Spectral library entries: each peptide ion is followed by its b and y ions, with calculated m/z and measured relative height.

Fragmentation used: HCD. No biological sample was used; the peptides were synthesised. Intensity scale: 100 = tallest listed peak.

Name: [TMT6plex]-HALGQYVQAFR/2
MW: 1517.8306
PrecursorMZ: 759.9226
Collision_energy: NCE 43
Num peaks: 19
175.1190 67 y1
322.1874 16 y2
367.2291 100 b1
368.7188 45 b5^2
393.2245 14 y3
438.2662 56 b2
450.2505 16 b6^2
521.2831 12 y4
551.3503 26 b3
608.3718 26 b4
620.3515 13 y5
736.4304 71 b5
783.4148 16 y6
899.4937 23 b6
968.4948 31 y8
998.5621 8 b7
1081.5789 29 y9
1152.6160 36 y10
1344.7262 11 b10

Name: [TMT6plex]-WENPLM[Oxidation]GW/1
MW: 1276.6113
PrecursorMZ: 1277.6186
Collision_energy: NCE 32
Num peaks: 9
409.1540 5 y3
416.2495 26 b1
545.2921 57 b2
619.2908 11 y5
659.3350 100 b3
756.3878 31 b4
869.4719 61 b5
1016.5073 14 b6
1073.5287 5 b7

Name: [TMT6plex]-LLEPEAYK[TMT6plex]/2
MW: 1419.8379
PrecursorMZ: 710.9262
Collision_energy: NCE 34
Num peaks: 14
343.2543 68 b1
376.2757 30 y1
418.7394 4 y5^2
456.3383 47 b2
539.3391 15 y2
585.3809 100 b3
610.3762 22 y3
739.4188 6 y4
811.4763 9 b5
836.4716 80 y5
882.5134 8 b6
965.5141 14 y6
1045.5768 4 b7
1078.5981 16 y7

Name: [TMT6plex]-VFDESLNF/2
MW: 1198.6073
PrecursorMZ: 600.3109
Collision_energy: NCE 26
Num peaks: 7
166.0863 13 y1
280.1292 20 y2
591.3340 17 b3
720.3766 20 b4
807.4086 100 b5
920.4927 72 b6
1034.5356 23 b7

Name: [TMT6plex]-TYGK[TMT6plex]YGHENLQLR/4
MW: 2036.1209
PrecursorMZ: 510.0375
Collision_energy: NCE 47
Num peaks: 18
175.1190 48 y1
288.2030 15 y2
331.2179 19 b1
416.2616 17 y3
422.5729 6 b7^3
454.7839 79 b4^2
465.5871 4 b8^3
494.2812 12 b2
503.6014 4 b9^3
529.3456 19 y4
536.3156 40 b5^2
541.2961 2 b10^3
564.8263 100 b6^2
633.3558 6 b7^2
643.3886 27 y5
772.4312 19 y6
909.4901 2 y7
966.5115 2 y8

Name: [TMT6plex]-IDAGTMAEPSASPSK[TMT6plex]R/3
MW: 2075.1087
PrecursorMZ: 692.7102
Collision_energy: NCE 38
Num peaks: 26
175.1190 64 y1
266.6920 7 y2^2
343.2543 26 b1
358.7345 14 y4^2
402.2505 21 y5^2
437.7690 8 y6^2
458.2812 53 b2
529.3184 18 b3
529.8114 100 y8^2
586.3398 20 b4
629.8513 10 y10^2
687.3875 81 b5
695.3715 7 y11^2
716.4617 16 y4
774.4061 10 y13^2
803.4937 11 y5
809.9246 8 y14^2
818.4280 41 b6
867.4381 19 y15^2
874.5308 11 y6
889.4651 34 b7
951.5058 16 b15^2
1018.5077 47 b8
1058.6156 68 y8
1187.6582 12 y9
1258.6953 10 y10

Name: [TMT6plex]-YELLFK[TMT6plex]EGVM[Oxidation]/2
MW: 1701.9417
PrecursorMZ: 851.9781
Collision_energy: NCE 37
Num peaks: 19
166.0532 7 y1
265.1216 2 y2
393.2336 40 b1
522.2761 88 b2
626.8889 51 b6^2
635.3602 69 b3
691.4102 82 b7^2
719.9210 100 b8^2
748.4443 74 b4
769.4551 79 b9^2
808.4436 7 y5
895.5127 31 b5
955.5120 7 y6
1068.5961 4 y7
1181.6802 3 y8
1252.7705 2 b6
1310.7228 3 y9
1381.8131 8 b7
1438.8346 2 b8

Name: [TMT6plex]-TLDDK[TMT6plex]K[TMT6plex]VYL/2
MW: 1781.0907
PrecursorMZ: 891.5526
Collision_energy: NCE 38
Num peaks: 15
331.2179 29 b1
444.3019 12 b2
554.8784 94 y5^2
559.3289 64 b3
612.3918 47 y6^2
674.3558 68 b4
694.9395 70 b6^2
744.4736 100 b7^2
751.4915 13 y4
826.0053 52 b8^2
1031.6138 10 b5
1108.7494 48 y5
1223.7764 38 y6
1338.8033 18 y7
1451.8873 13 y8

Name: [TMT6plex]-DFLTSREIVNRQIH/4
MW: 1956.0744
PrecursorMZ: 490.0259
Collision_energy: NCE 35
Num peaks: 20
156.0768 100 y1
269.1608 4 y2
345.1971 22 b1
475.2689 9 b6^2
492.2656 33 b2
520.9614 49 b11^3
538.3021 4 y13^3
539.7902 16 b7^2
563.6476 51 b12^3
582.8334 4 y9^2
596.3322 11 b8^2
601.3422 24 b13^3
605.3496 9 b3
645.8664 4 b9^2
667.3634 4 y5
676.8733 7 y11^2
702.8879 2 b10^2
733.4153 2 y12^2
766.4318 2 y6
806.9495 2 y13^2

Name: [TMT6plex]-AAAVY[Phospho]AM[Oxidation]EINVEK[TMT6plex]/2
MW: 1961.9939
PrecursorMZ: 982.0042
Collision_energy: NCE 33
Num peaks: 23
301.2073 72 b1
372.2444 90 b2
376.2757 87 y1
443.2816 100 b3
505.3183 55 y2
542.3500 81 b4
604.3867 25 y3
718.4297 53 y4
785.3796 35 b5
831.5137 31 y5
856.4167 30 b6
960.5563 23 y6
1107.5917 6 y7
1132.4948 12 b8
1178.6288 12 y8
1245.5787 11 b9
1359.6217 6 b10
1421.6584 11 y9
1458.6902 6 b11
1520.7269 4 y10
1587.7328 9 b12
1591.7640 6 y11
1662.8011 6 y12

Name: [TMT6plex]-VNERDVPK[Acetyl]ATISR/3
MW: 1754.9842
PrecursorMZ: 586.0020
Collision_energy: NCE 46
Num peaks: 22
175.1190 100 y1
262.1510 15 y2
329.2386 32 b1
359.2163 5 y6^2
364.7163 10 b4^2
375.2350 8 y3
407.7427 7 y7^2
422.2297 64 b5^2
443.2816 29 b2
471.7639 6 b6^2
476.2827 16 y4
520.2903 4 b7^2
547.3198 26 y5
572.3242 21 b3
605.3431 20 b8^2
640.8616 4 b9^2
717.4254 15 y6
814.4781 36 y7
843.4522 4 b5
913.5466 10 y8
1028.5735 4 y9
1039.5734 4 b7

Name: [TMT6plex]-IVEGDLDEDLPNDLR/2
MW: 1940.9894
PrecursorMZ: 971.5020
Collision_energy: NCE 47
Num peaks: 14
175.1190 44 y1
288.2030 100 y2
343.2543 43 b1
403.2299 3 y3
442.3227 14 b2
517.2729 1 y4
571.3653 8 b3
614.3256 6 y5
628.3867 2 b4
727.4097 17 y6
743.4137 15 b5
842.4366 1 y7
856.4977 1 b6
1215.5942 2 b9

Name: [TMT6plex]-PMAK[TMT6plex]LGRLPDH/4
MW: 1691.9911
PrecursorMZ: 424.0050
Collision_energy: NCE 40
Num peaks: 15
156.0768 100 y1
271.1037 9 y2
368.1565 12 y3
404.9265 11 b7^3
442.6212 1 b8^3
443.7829 38 b4^2
458.2635 15 b2
500.3249 4 b5^2
513.3145 11 b10^3
528.8356 6 b6^2
529.3006 7 b3
618.3747 4 y9^2
683.8950 5 y10^2
694.3631 3 y6
807.4471 3 y7

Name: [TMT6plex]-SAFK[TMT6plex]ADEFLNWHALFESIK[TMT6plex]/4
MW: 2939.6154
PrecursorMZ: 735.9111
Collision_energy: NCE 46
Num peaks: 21
317.2022 10 b1
376.2757 54 y1
388.2393 9 b2
446.7865 10 b4^2
482.3050 6 b5^2
489.3598 15 y2
535.3077 6 b3
539.8185 87 b6^2
576.3918 30 y3
604.3398 100 b7^2
677.8740 71 b8^2
705.4344 15 y4
734.4160 39 b9^2
791.4375 73 b10^2
852.5028 14 y5
884.4772 5 b11^2
965.5869 7 y6
1036.6240 6 y7
1078.6298 4 b6
1207.6724 3 b7
1354.7407 2 b8